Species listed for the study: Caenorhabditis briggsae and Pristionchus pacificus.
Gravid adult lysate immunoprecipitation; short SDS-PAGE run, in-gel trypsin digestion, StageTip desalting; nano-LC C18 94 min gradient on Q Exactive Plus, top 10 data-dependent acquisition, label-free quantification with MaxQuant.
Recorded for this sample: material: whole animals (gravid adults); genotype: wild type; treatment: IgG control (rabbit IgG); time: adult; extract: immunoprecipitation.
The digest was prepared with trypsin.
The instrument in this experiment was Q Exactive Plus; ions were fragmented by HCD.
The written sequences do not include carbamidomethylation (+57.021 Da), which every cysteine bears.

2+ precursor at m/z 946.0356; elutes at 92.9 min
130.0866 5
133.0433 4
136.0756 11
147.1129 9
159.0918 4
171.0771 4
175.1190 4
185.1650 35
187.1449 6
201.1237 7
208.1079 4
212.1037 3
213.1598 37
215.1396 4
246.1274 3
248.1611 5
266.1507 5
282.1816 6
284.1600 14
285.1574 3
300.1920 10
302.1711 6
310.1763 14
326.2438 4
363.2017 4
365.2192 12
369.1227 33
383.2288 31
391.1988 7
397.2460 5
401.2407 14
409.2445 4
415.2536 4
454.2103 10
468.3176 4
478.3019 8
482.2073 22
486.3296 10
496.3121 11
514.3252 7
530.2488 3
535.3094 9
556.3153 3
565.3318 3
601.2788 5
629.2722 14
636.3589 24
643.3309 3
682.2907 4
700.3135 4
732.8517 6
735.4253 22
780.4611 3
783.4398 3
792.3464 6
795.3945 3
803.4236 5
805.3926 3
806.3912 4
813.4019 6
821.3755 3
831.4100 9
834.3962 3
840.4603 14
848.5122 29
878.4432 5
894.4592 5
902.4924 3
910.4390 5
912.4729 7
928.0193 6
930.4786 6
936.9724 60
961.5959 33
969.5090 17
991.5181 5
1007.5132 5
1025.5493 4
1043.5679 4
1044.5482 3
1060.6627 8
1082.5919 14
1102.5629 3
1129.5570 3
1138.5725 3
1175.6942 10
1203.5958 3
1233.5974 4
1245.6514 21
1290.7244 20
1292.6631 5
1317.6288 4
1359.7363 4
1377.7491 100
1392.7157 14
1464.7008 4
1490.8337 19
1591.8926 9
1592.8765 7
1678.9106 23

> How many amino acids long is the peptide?
It contains 18 residues.

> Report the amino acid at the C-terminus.
The residue is lysine (K).

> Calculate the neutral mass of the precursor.
That works out to 1890.057 Da: (m/z − 1.00728) × 2.

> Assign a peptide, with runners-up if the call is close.
#1 VLSTISDDVIIVTSSLTK: 99%

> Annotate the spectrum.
{"130.0866": "y1-17", "147.1129": "y1", "185.1650": "a2", "187.1449": "TI-28 internal", "201.1237": "LS internal", "213.1598": "b2", "215.1396": "TI internal", "248.1611": "y2", "282.1816": "b3-18", "284.1600": "LST-18 internal", "300.1920": "b3", "302.1711": "LST internal", "326.2438": "VII internal", "383.2288": "b4-18", "401.2407": "b4", "415.2536": "LSTI internal", "486.3296": "a5", "496.3121": "b5-18", "514.3252": "b5", "535.3094": "y5", "636.3589": "y6", "735.4253": "y7", "813.4019": "b8-18", "831.4100": "b8", "848.5122": "y8", "912.4729": "b9-18", "930.4786": "b9", "961.5959": "y9", "1025.5493": "b10-18", "1043.5679": "b10", "1060.6627": "y10", "1175.6942": "y11", "1290.7244": "y12", "1359.7363": "y13-18", "1377.7491": "y13", "1490.8337": "y14", "1591.8926": "y15", "1678.9106": "y16"}

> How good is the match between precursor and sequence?
The calculated m/z comes out at 946.0353, for an error of +0.3 ppm.

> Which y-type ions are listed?
y1, y2, y5, y6, y7, y8, y9, y10, y11, y12, y13, y14, y15 and y16.

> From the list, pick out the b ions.
b2, b3, b4, b5, b8, b9 and b10.

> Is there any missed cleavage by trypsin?
No missed sites.